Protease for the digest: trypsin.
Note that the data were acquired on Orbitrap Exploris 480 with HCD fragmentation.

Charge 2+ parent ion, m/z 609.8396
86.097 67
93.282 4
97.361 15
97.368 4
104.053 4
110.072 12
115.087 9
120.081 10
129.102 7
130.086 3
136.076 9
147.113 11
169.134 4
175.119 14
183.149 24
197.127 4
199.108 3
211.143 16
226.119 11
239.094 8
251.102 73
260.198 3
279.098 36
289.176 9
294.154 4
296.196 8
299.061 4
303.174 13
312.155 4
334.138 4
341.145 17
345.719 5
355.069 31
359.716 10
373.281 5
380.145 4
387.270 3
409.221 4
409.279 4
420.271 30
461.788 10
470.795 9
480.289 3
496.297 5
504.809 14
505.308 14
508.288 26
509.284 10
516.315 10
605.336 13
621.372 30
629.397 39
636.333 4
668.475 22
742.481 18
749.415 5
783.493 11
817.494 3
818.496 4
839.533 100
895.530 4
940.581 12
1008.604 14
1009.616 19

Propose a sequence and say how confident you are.
DYTPIIEVLR (almost certain, 99%)

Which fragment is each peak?
86.097 [L/I immonium] | 136.076 [Y immonium] | 175.119 [y1+] | 183.149 [PI-CO internal] | 199.108 [TP internal] | 211.143 [PI internal] | 251.102 [a2+] | 279.098 [b2+] | 380.145 [b3+] | 387.270 [y3+] | 420.271 [y7++] | 461.788 [y8-H2O++] | 470.795 [y8++] | 516.315 [y4+] | 629.397 [y5+] | 742.481 [y6+] | 839.533 [y7+] | 940.581 [y8+]
Probable second peptide in the scan: ITHGVIPVPQDPVVLLK (3+, m/z 609.04): 147.113 [y1+] | 260.198 [y2+] | 373.281 [y3+] | 409.221 [b4+] | 508.288 [b5+] | 621.372 [b6+] | 668.475 [y6+] | 783.493 [y7+] | 817.494 [b8+] | 1008.604 [y9+]